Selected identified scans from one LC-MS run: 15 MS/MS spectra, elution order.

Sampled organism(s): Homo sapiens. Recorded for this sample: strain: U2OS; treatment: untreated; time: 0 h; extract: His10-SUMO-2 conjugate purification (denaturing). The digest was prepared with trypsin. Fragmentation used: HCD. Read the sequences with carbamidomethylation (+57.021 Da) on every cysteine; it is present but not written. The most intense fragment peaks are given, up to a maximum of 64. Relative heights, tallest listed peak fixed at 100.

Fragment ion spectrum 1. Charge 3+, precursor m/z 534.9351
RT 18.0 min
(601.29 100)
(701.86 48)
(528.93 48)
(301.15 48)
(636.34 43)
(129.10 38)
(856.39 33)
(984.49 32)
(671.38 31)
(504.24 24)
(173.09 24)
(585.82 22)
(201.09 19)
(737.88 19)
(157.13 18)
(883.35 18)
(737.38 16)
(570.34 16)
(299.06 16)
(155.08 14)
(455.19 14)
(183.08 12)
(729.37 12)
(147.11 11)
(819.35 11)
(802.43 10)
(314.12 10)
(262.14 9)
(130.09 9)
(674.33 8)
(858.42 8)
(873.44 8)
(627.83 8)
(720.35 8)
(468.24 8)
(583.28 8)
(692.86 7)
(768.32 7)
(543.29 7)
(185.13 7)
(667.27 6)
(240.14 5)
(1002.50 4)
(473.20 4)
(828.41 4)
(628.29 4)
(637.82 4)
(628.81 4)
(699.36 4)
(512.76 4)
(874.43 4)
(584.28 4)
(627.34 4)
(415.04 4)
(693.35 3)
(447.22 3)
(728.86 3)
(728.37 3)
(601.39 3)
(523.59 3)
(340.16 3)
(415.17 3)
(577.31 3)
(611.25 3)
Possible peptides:
  EAMTGRVEKPGGQDK, probability 0.99
Elemental formula: C65H111N21O24S; Precursor error: +0.2 ppm; Matched intensity: 73%; Organism: Homo sapiens; Order taken from the database: G5-K9, G12-Q13
Explained peaks: y6 = 601.29 | y13^2+ = 701.86 | precursor-18^3+ = 528.93 | y6^2+ = 301.15 | y12^2+ = 636.34 | y1-18 = 129.10 | b8-18 = 856.39 | b9-18 = 984.49 | y5 = 504.24 | a2 = 173.09 | y11^2+ = 585.82 | b2 = 201.09 | y14^2+ iso1 = 737.88 | y14^2+ = 737.38 | PG internal = 155.08 | PGGQD internal = 455.19 | b2-18 = 183.08 | y1 = 147.11 | b3-18 = 314.12 | y2 = 262.14 | y1-17 = 130.09 | y12-17^2+ = 627.83 | y13^3+ = 468.24 | y6-18 = 583.28 | y13-18^2+ = 692.86 | b9 = 1002.50 | b6-18 = 628.29 | y12-18^2+ = 627.34 | y13-17^2+ = 693.35 | y4 = 447.22 | y14-18^2+ = 728.37 | PGGQ internal = 340.16 | b4-18 = 415.17

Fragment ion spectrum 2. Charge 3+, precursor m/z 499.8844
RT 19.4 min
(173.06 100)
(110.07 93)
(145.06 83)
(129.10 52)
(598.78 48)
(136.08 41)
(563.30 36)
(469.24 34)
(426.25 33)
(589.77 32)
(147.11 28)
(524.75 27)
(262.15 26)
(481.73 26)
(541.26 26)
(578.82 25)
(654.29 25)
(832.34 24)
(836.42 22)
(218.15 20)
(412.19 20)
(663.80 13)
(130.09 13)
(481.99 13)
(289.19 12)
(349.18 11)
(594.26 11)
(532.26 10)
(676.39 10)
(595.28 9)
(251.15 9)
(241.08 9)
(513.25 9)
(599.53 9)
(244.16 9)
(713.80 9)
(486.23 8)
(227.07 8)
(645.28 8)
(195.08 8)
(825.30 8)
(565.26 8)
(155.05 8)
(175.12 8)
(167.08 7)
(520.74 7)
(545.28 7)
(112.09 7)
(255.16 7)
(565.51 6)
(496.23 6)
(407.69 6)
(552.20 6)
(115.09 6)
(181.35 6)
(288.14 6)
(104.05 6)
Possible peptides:
  [+43.0058]-EEDGSTCLHHAAK, probability 0.99
Elemental formula: C59H92N20O24S; Precursor error: -0.0 ppm; Matched intensity: 61%; Organism: Homo sapiens; Order taken from the database: G4-S5
Explained peaks: b1 = 173.06 | Imm-H = 110.07 | a1 = 145.06 | y1-18 = 129.10 | y11^2+ = 598.78 | y5 = 563.30 | y8^2+ = 469.24 | y4 = 426.25 | y11-18^2+ = 589.77 | y1 = 147.11 | y10^2+ = 541.26 | y12-18^2+ = 654.29 | y7 = 836.42 | y2 = 218.15 | y1-17 = 130.09 | y3 = 289.19 | y10-18^2+ = 532.26 | y6 = 676.39 | LH internal = 251.15

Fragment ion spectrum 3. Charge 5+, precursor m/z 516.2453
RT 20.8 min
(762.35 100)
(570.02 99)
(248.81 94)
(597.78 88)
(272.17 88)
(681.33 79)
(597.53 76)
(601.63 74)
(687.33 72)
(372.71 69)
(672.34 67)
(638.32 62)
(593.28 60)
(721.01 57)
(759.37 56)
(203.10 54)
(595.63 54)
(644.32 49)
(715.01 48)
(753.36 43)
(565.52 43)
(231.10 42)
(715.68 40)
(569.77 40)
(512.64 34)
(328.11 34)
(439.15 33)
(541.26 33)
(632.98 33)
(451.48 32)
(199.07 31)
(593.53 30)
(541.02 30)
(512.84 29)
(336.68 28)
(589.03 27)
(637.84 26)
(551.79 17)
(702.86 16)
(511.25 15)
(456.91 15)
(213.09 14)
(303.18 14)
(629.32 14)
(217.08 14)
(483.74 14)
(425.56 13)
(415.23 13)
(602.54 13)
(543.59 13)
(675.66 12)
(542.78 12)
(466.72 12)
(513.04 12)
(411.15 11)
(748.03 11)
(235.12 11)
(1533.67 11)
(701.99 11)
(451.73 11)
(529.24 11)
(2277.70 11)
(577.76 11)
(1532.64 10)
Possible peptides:
  ATEDTEQGREGEATATADRREQR, probability 0.90
Elemental formula: C99H165N37O44; Precursor error: +3.5 ppm; Matched intensity: 28%; Organism: Homo sapiens; Order taken from the database: A1-E3, G8-E12, A13-T14, A15-D18, R19-E21, Q22-R23
Explained peaks: y5^3+ = 248.81 | y16^3+ = 601.63 | y18^3+ = 687.33 | y5^2+ = 372.71 | y19^3+ = 721.01 | y20^3+ = 759.37 | y17^3+ = 644.32 | precursor-18^5+ = 512.64 | precursor-17^5+ = 512.84 | y11^2+ = 637.84 | y9^2+ = 551.79 | y2 = 303.18 | y11-17^2+ = 629.32 | y11^3+ = 425.56 | y9-18^2+ = 542.78 | precursor-17^5+ iso1 = 513.04

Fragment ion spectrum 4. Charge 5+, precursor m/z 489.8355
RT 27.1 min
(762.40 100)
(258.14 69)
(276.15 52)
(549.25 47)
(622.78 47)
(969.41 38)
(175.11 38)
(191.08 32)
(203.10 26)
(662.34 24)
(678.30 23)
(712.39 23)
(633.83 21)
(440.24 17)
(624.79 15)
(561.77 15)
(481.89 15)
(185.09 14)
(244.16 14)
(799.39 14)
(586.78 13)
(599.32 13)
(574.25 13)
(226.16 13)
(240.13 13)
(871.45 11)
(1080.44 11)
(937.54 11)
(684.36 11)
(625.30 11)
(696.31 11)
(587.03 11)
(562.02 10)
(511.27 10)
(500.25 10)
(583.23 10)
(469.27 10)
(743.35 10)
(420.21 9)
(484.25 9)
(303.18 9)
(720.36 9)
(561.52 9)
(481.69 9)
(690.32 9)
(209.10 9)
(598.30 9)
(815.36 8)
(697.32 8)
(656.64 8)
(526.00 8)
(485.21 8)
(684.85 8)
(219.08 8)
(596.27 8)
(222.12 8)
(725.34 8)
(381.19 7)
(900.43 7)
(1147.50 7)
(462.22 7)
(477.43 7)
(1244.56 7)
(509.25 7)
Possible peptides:
  TTAAHTQSFKQPSCTHISADEK, probability 0.90
Elemental formula: C102H161N31O37S; Precursor error: +0.8 ppm; Matched intensity: 40%; Organism: Homo sapiens; Order taken from the database: A3-Q11, S13-C14, A19-D20, E21-K22
Explained peaks: y2-18 = 258.14 | y2 = 276.15 | y5 = 549.25 | y11^2+ = 622.78 | a2 = 175.11 | b2 = 203.10 | y6 = 662.34 | y12-17^2+ = 678.30 | b2-18 = 185.09 | y7 = 799.39 | y10^2+ = 574.25 | PSCTHI internal = 696.31 | b15-17^2+ = 815.36 | TAAH internal = 381.19 | y8 = 900.43 | y10 = 1147.50 | y4 = 462.22 | y11 = 1244.56

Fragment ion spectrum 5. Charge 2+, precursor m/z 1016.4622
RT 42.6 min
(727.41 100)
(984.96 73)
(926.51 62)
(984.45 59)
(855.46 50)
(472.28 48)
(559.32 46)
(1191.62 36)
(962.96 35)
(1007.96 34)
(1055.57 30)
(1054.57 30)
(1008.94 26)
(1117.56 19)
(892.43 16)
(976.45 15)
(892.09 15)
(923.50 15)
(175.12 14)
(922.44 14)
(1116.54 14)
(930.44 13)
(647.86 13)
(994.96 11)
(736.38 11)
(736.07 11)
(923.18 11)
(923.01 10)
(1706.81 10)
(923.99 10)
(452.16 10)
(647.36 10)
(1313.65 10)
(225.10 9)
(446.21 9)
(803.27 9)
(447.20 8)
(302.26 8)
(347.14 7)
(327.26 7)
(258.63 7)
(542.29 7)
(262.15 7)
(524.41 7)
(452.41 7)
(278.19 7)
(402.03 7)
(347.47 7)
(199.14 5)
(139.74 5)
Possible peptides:
  [+43.0058]-MNYM[+15.9949]QNHQAGAPAPSLSR, probability 0.98
Elemental formula: C83H130N28O28S2; Precursor error: +2.3 ppm; Matched intensity: 42%; Organism: Homo sapiens; Order taken from the database: M1-Y3, M4-N6, G10-A11, P12-A13, P14-L16
Explained peaks: y7 = 727.41 | y10 = 926.51 | y9 = 855.46 | y5 = 559.32 | y12 = 1191.62 | precursor-17^2+ = 1007.96 | y11 iso1 = 1055.57 | y11 = 1054.57 | y1 = 175.12 | b3 = 452.16 | y5-17 = 542.29 | y2 = 262.15

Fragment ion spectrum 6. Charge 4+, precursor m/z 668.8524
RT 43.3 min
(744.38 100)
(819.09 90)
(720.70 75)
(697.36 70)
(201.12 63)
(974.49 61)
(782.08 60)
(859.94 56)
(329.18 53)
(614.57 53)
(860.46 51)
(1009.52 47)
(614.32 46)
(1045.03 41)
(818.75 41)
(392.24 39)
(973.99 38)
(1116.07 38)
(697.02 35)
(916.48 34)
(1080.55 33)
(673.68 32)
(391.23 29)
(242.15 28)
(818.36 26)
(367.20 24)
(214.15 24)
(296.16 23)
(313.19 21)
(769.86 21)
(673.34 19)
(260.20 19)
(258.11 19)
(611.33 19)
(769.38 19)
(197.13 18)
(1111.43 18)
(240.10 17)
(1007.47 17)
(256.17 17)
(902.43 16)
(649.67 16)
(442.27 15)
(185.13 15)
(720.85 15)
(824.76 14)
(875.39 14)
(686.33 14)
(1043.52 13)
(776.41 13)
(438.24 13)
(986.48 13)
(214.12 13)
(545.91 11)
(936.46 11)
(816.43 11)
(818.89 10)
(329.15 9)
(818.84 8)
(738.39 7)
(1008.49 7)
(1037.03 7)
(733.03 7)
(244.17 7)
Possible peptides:
  SLQLAAAADLSENKREDGSAKQELK, probability 0.90
Elemental formula: C111H190N34O42; Precursor error: +1.0 ppm; Matched intensity: 62%; Organism: Homo sapiens; Order taken from the database: S1-L2, S11-E23, L24-K25
Explained peaks: y21^3+ = 744.38 | y20^3+ = 720.70 | y19^3+ iso1 = 697.36 | b2 = 201.12 | y17^2+ iso1 = 974.49 | y22^3+ = 782.08 | y15^2+ = 859.94 | b3 = 329.18 | y18^2+ = 1009.52 | y19^2+ = 1045.03 | y17^2+ = 973.99 | y21^2+ = 1116.07 | y19^3+ = 697.02 | y16^2+ = 916.48 | y20^2+ = 1080.55 | y18^3+ iso1 = 673.68 | LQ internal = 242.15 | LQ-28 internal = 214.15 | QLA internal = 313.19 | y18^3+ = 673.34 | y2 = 260.20 | QE internal = 258.11 | y16^3+ = 611.33 | QE-18 internal = 240.10 | LAA internal = 256.17 | y17^3+ = 649.67 | b4 = 442.27 | LA internal = 185.13 | y23^3+ = 824.76 | b15-17^2+ = 776.41 | AAA internal = 214.12 | AAAD internal = 329.15

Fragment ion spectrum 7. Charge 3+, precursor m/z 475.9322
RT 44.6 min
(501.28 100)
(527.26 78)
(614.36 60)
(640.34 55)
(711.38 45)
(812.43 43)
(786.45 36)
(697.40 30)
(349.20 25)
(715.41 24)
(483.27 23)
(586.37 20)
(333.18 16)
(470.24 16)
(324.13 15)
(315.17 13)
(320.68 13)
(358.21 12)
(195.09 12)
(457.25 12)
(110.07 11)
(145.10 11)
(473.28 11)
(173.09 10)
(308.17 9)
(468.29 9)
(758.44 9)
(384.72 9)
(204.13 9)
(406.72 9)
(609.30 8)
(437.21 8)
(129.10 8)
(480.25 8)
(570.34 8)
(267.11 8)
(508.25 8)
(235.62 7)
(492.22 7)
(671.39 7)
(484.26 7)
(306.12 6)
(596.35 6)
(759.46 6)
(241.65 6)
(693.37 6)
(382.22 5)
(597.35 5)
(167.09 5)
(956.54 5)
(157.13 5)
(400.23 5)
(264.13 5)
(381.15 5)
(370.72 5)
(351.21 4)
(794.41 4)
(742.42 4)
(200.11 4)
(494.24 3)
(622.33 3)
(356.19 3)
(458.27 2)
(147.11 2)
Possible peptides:
  [+43.0058]-RISTITALGHEGK, probability 0.99
Elemental formula: C60H104N20O20; Precursor error: +0.8 ppm; Matched intensity: 86%; Organism: Homo sapiens; Order taken from the database: I2-S3
Explained peaks: b4 = 501.28 | y5 = 527.26 | b5 = 614.36 | y6 = 640.34 | y7 = 711.38 | y8 = 812.43 | b7 = 786.45 | b6-18 = 697.40 | b6-18^2+ = 349.20 | b6 = 715.41 | b4-18 = 483.27 | a5 = 586.37 | y3 = 333.18 | y4 = 470.24 | GHE internal = 324.13 | y3-18 = 315.17 | y6^2+ = 320.68 | b6^2+ = 358.21 | GH internal = 195.09 | Imm-H = 110.07 | TA-28 internal = 145.10 | a4 = 473.28 | TA internal = 173.09 | LGH internal = 308.17 | b7-18^2+ = 384.72 | y2 = 204.13 | y8^2+ = 406.72 | LGHE internal = 437.21 | y1-18 = 129.10 | HE internal = 267.11 | y4^2+ = 235.62 | GHE-18 internal = 306.12 | b5-18 = 596.35 | y7-18 = 693.37 | b3-18 = 382.22 | y3^2+ = 167.09 | b3 = 400.23 | y5^2+ = 264.13 | GHEG internal = 381.15 | y8-18 = 794.41 | b1 = 200.11 | y6-18 = 622.33 | y7^2+ = 356.19 | y1 = 147.11

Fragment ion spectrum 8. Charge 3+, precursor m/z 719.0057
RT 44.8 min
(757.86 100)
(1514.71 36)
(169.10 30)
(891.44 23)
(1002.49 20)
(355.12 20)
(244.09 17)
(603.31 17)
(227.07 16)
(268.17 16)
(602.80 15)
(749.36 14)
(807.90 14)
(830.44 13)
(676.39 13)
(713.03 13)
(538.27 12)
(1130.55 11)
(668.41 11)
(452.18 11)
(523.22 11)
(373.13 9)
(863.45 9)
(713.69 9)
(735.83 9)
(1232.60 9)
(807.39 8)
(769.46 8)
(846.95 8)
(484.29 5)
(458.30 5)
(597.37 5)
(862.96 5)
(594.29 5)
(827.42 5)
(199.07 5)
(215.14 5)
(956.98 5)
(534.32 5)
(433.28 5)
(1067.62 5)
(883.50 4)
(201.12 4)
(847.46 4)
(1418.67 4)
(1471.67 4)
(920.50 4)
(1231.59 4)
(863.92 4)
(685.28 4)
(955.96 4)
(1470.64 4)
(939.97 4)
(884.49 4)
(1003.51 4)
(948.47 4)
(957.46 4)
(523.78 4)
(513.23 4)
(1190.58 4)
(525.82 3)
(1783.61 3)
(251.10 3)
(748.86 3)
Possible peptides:
  EDQPAVPGETQGDSYFTGKK via the M+1 peak, probability 0.90
Elemental formula: C93H140N24O35; Matched intensity: 60%; Organism: Homo sapiens; Order taken from the database: E1-Q3, P4-A5, P7-E9, G12-D13, S14-F16, T17-K20
Explained peaks: y14^2+ = 757.86 | y14 = 1514.71 | PA internal = 169.10 | y17^2+ = 891.44 | y9 = 1002.49 | b3-18 = 355.12 | DQ internal = 244.09 | b2-18 = 227.07 | PAV internal = 268.17 | y14-17^2+ = 749.36 | y15^2+ iso1 = 807.90 | y7 = 830.44 | y10 = 1130.55 | b4-18 = 452.18 | b5-18 = 523.22 | b3 = 373.13 | y15^2+ = 807.39 | y4 = 433.28 | y11 = 1231.59 | PGETQ internal = 513.23 | SY internal = 251.10 | y14-18^2+ = 748.86

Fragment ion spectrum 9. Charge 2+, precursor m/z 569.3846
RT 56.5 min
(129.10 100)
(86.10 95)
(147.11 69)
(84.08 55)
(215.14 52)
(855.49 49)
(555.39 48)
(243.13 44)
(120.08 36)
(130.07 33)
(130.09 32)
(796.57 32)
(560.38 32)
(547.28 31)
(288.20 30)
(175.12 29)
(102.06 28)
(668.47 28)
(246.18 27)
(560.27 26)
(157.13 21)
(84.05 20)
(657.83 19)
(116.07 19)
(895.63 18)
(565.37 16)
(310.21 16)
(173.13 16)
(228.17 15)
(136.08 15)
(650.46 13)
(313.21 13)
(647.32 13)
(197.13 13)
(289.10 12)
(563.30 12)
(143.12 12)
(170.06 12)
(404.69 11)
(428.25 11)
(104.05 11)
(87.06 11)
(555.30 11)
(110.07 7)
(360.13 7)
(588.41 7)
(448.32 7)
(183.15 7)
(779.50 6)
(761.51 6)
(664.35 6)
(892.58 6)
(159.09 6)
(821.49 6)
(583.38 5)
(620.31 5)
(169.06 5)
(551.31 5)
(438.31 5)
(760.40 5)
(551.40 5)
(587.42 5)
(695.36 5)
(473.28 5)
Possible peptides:
  ELVKLPVIVK, probability 0.99
Elemental formula: C55H100N12O13; Precursor error: +1.2 ppm; Matched intensity: 58%; Organism: Homo sapiens; Order taken from the database: E1-L2, P6-V7
Explained peaks: y1-18 = 129.10 | Imm-L/I = 86.10 | y1 = 147.11 | Imm-K-17 = 84.08 | a2 = 215.14 | y5 = 555.39 | b2 = 243.13 | y1-17 = 130.09 | y7 = 796.57 | precursor-18^2+ = 560.38 | a1 = 102.06 | y6 = 668.47 | y2 = 246.18 | Imm-E-18 = 84.05 | y8 = 895.63 | b5-18 = 565.37 | LPV internal = 310.21 | y2-18 = 228.17 | PV internal = 197.13 | y8^2+ = 448.32 | b7 = 779.50 | b8 = 892.58 | b5 = 583.38 | VKLP internal = 438.31

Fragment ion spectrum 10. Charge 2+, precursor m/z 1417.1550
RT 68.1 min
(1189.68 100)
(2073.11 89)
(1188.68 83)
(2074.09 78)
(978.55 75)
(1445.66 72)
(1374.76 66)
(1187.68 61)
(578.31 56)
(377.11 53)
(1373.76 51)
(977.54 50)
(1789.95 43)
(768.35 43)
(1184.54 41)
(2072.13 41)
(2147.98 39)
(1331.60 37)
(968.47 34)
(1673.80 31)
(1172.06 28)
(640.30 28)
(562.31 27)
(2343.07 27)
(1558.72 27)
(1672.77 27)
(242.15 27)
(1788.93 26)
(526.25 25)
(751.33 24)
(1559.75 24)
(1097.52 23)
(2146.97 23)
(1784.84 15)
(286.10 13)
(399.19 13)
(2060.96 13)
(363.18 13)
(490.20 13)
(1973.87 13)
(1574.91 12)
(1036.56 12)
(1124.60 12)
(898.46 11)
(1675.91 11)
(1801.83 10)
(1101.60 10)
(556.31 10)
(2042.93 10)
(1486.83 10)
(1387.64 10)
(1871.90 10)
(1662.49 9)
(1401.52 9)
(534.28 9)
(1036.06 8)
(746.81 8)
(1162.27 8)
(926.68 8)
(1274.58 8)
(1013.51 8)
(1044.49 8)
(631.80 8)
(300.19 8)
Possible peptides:
  TDCLPVSSTAQNINFSESIQNYTDK via the M+1 peak, probability 0.85
Elemental formula: C119H186N32O46S; Matched intensity: 34%; Organism: Homo sapiens; Order taken from the database: T1-C3, P5-V6, S7-T9, A10-Q11, S18-I19, T23-K25
Explained peaks: y12 = 1445.66 | b3 = 377.11 | y6 = 768.35 | y10 = 1184.54 | y19 iso1 = 2147.98 | y11 = 1331.60 | y8 = 968.47 | y21^2+ = 1172.06 | y5 = 640.30 | y21 = 2343.07 | y13 = 1558.72 | y14 = 1672.77 | y4 = 526.25 | y6-17 = 751.33 | y9 = 1097.52 | y19 = 2146.97 | y3 = 363.18 | b4 = 490.20 | y18-17 = 2042.93 | b13 = 1387.64 | y16 = 1871.90 | b12 = 1274.58

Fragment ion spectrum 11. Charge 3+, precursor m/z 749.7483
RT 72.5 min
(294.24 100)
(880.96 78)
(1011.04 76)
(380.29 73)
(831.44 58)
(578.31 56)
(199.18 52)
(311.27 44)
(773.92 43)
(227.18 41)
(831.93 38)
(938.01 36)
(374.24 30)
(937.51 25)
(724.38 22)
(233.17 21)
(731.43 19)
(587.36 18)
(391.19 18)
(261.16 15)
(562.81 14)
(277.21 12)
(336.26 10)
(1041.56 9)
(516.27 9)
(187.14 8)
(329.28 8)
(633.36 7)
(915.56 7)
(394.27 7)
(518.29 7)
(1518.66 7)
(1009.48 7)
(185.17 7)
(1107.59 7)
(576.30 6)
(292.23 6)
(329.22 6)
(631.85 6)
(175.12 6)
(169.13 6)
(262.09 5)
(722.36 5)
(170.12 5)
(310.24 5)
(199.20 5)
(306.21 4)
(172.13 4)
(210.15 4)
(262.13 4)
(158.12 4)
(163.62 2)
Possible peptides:
  LIFIVDVWHPELTPQQRR, probability 0.90
Elemental formula: C105H163N29O26; Precursor error: -4.2 ppm; Matched intensity: 49%; Organism: Homo sapiens; Order taken from the database: W8-H9, P10-R17
Explained peaks: y14^2+ = 880.96 | y16^2+ = 1011.04 | y13^2+ = 831.44 | a2 = 199.18 | y12^2+ = 773.92 | b2 = 227.18 | y15^2+ iso1 = 938.01 | b3 = 374.24 | y15^2+ = 937.51 | y11^2+ = 724.38 | IF-28 internal = 233.17 | IF internal = 261.16 | y9^2+ = 562.81 | y9-17 = 1107.59 | y1 = 175.12

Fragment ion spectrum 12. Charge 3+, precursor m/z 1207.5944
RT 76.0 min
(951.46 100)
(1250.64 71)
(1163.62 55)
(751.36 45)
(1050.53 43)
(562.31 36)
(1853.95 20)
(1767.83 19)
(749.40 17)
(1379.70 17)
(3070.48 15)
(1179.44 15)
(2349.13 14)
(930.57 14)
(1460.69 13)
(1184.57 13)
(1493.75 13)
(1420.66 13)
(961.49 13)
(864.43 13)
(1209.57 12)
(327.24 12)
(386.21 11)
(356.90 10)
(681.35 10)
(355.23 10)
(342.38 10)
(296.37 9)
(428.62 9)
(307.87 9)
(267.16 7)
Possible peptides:
  LAGLSQITNQLHTFNDVCNNESLVSDTETSIAK via the M+1 peak, probability 0.85
Elemental formula: C152H247N43O57S; Matched intensity: 59%; Organism: Homo sapiens; Order taken from the database: L1-L4, S5-V17, C18-N19, T27-K33
Explained peaks: y9 = 951.46 | y12 = 1250.64 | y11 = 1163.62 | y10 = 1050.53 | y16 = 1767.83 | y7 = 749.40 | y13 = 1379.70 | y26-17^2+ = 1460.69 | y14 = 1493.75 | y8 = 864.43 | a4 = 327.24 | y13-18^2+ = 681.35 | b4 = 355.23

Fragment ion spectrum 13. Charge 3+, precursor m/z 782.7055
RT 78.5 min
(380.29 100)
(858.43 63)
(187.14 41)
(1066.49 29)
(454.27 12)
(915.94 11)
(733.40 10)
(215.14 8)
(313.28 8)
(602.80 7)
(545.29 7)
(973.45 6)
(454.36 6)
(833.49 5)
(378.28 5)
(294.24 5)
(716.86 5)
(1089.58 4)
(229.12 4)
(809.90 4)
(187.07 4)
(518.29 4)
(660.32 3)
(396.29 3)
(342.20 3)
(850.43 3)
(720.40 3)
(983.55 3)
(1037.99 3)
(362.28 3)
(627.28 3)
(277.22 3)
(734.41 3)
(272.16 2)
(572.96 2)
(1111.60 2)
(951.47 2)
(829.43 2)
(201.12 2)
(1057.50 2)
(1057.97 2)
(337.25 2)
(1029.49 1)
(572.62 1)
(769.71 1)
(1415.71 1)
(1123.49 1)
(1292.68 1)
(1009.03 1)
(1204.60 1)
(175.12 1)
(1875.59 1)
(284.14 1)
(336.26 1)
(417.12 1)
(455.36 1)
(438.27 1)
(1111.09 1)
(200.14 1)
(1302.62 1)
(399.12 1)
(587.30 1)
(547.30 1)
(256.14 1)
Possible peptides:
  TLGEDDPWLDDTAAWIERSR, probability 0.99
Elemental formula: C102H152N28O36; Precursor error: +1.0 ppm; Matched intensity: 50%; Organism: Homo sapiens; Order taken from the database: T1-L2, T12-I16, E17-S19
Explained peaks: y14^2+ = 858.43 | a2 = 187.14 | y18^2+ = 1066.49 | y15^2+ = 915.94 | b2 = 215.14 | y10^2+ = 602.80 | y9^2+ = 545.29 | y16^2+ = 973.45 | y12^2+ = 716.86 | y9 = 1089.58 | y13^2+ = 809.90 | GE internal = 187.07 | y11^2+ = 660.32 | y17^2+ = 1037.99 | PWLDD internal = 627.28 | b3 = 272.16 | y6-17 = 829.43 | y18-18^2+ = 1057.50 | y18-17^2+ = 1057.97 | y12-17 = 1415.71 | y10 = 1204.60 | y1 = 175.12 | PW internal = 284.14 | GEDD internal = 417.12 | y11-17 = 1302.62 | y4 = 547.30 | PW-28 internal = 256.14
Likely interfering peptide: DLIIQHIPGFWVK (2+), giving b2 = 229.12 | b3 = 342.20 | b6 = 720.40 | y6 = 733.40 | b7 = 833.49 | y8 = 983.55 | y9 = 1111.60

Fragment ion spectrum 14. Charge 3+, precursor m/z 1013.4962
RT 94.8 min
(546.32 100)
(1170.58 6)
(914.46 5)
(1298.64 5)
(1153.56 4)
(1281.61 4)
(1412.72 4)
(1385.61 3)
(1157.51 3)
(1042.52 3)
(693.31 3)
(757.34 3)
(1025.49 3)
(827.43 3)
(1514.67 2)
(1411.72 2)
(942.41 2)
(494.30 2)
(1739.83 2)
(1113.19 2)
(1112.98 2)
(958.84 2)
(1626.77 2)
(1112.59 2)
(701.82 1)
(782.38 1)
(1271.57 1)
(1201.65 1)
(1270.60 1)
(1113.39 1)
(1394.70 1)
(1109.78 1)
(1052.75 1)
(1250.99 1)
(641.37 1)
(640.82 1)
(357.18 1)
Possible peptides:
  TAFHPDLCSQLDQLLQQQSGEFSFLK via the M+1 peak, probability 0.90
Elemental formula: C135H205N35O43S; Matched intensity: 36%; Organism: Homo sapiens; Order taken from the database: T1-L7, S9-Q10, G20-E21, S23-K26
Explained peaks: y10 = 1170.58 | y8 = 914.46 | y11 = 1298.64 | y10-17 = 1153.56 | y11-17 = 1281.61 | y12 iso1 = 1412.72 | b12 = 1385.61 | b10 = 1157.51 | y9 = 1042.52 | b12^2+ = 693.31 | b13^2+ = 757.34 | y9-17 = 1025.49 | y7 = 827.43 | y12 = 1411.72 | b8 = 942.41 | y4 = 494.30 | b15 = 1739.83 | b14 = 1626.77 | b7 = 782.38 | b11 = 1270.60 | y12-17 = 1394.70 | y5 = 641.37 | y11-18^2+ = 640.82 | QLD internal = 357.18

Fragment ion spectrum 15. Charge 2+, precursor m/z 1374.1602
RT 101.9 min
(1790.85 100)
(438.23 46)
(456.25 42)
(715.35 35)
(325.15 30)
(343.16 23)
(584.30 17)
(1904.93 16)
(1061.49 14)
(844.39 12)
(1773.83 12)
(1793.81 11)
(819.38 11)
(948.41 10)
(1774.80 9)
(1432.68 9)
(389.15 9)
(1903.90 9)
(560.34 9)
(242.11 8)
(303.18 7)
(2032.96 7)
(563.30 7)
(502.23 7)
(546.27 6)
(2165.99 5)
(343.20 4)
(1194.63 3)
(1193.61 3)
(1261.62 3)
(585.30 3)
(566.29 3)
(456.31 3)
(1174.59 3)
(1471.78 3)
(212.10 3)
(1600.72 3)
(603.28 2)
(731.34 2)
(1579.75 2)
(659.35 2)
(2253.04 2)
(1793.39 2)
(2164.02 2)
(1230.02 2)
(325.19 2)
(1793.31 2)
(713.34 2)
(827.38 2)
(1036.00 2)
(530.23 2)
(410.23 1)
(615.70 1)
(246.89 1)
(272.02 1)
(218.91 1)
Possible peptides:
  [+42.0106]-AQTLQMEIPNFGNSILECLNEQR, probability 0.99
Elemental formula: C116H187N33O40S2; Precursor error: +0.1 ppm; Matched intensity: 80%; Organism: Homo sapiens; Order taken from the database: A1-Q2, P9-N10, G12-N13, N20-E21, Q22-R23
Explained peaks: y15 = 1790.85 | b4-18 = 438.23 | b4 = 456.25 | b6 = 715.35 | b3-18 = 325.15 | b3 = 343.16 | b5 = 584.30 | y8 = 1061.49 | b7 = 844.39 | y15-17 = 1773.83 | y6 = 819.38 | y7 = 948.41 | y12 = 1432.68 | QME internal = 389.15 | b2 = 242.11 | y2 = 303.18 | y17 = 2032.96 | LQME internal = 502.23 | y4 = 546.27 | QTL internal = 343.20 | y10 = 1261.62 | b5-18 = 566.29 | y9 = 1174.59 | PN internal = 212.10 | y13 = 1579.75 | y5 = 659.35 | y18 = 2164.02 | IPN internal = 325.19 | PNFGN internal = 530.23